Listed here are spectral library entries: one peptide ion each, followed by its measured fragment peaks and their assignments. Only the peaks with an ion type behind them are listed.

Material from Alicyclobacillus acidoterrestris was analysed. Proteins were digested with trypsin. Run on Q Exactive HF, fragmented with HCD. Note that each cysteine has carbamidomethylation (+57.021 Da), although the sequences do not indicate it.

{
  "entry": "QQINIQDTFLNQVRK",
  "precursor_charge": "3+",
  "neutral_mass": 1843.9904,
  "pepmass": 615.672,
  "data": [[644.384, 100, "y5"], [757.467, 91, "y6"], [120.081, 72, "immonium F"], [1120.609, 71, "y9"], [904.537, 61, "y7"], [240.098, 59, "b2-NH3"], [228.134, 51, "int(IN)"], [1005.582, 46, "y8"], [738.403, 43, "y12(2+)"], [624.839, 40, "y10(2+)"], [1248.667, 40, "y10"], [200.139, 37, "int(IN-CO)"], [466.242, 36, "b4-H2O"], [681.378, 33, "y11(2+)"], [822.414, 31, "b7-H2O"], [794.945, 26, "y13(2+)"], [530.342, 24, "y4"], [257.124, 22, "b2"], [129.102, 22, "y1-H2O"], [923.458, 20, "b8-H2O"], [239.114, 20, "b2-H2O"], [503.297, 18, "y8(2+)"], [579.323, 17, "b5-H2O"], [1231.640, 17, "y10-NH3"], [609.669, 17, "p-H2O(3+)"], [1070.527, 16, "b9-H2O"], [101.071, 15, "a1"], [402.283, 15, "y3"], [147.113, 15, "y1"], [560.810, 13, "y9(2+)"], [729.891, 13, "y12-NH3(2+)"], [353.183, 13, "b3-NH3"], [627.358, 13, "y5-NH3"]]
}
Certainty: 99%

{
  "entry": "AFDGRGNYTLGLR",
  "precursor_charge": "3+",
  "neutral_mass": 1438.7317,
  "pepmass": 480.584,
  "data": [[611.320, 100, "y11(2+)"], [120.081, 55, "immonium F"], [553.807, 46, "y10(2+)"], [191.118, 40, "a2"], [458.308, 24, "y4"], [684.855, 23, "y12(2+)"], [345.224, 17, "y3"], [175.119, 14, "y1"], [559.356, 14, "y5"], [143.118, 11, "int(LG-CO)"], [136.076, 9, "immonium Y"], [893.483, 9, "y8"], [602.810, 8, "y11-NH3(2+)"], [718.327, 7, "b7"], [219.112, 7, "b2"], [602.315, 7, "y11-H2O(2+)"], [722.420, 4, "y6"], [328.198, 4, "y3-NH3"], [171.113, 4, "int(LG)"], [676.345, 4, "y12-NH3(2+)"], [881.390, 4, "b8"], [158.092, 3, "y1-NH3"], [544.801, 3, "y10-H2O(2+)"], [263.101, 3, "int(FD)"], [853.393, 3, "a8"], [982.433, 2, "b9"], [836.459, 2, "y7"], [329.156, 2, "int(DGR)"], [441.281, 2, "y4-NH3"], [288.203, 2, "y2"], [271.176, 2, "y2-NH3"], [385.194, 2, "int(GRGN)"], [690.336, 1, "a7"], [112.087, 1, "immonium R-NH3"]]
}
Certainty: 99%

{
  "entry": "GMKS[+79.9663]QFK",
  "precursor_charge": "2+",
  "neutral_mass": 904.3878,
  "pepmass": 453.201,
  "data": [[129.102, 100, "y1-H2O"], [619.356, 71, "y5-H3PO4"], [491.261, 60, "y4-H3PO4"], [404.212, 53, "p-H3PO4(2+)"], [161.074, 36, "a2"], [147.113, 29, "y1"], [130.086, 22, "y1-NH3"], [310.181, 17, "y5-H3PO4(2+)"], [120.081, 16, "immonium F"], [375.701, 15, "y6-H3PO4(2+)"], [294.181, 11, "y2"], [589.238, 11, "y4"], [317.163, 9, "b3"], [514.244, 8, "b5-H3PO4"], [422.239, 8, "y3"], [661.315, 8, "b6-H3PO4"], [189.069, 7, "b2"], [424.691, 6, "y6(2+)"], [359.170, 6, "y5(2+)"], [350.656, 6, "y5-NH3(2+)"], [386.186, 5, "b4-H3PO4"], [104.053, 4, "immonium M"], [260.142, 4, "int(MK)"], [717.332, 3, "y5"]]
}
Certainty: 99%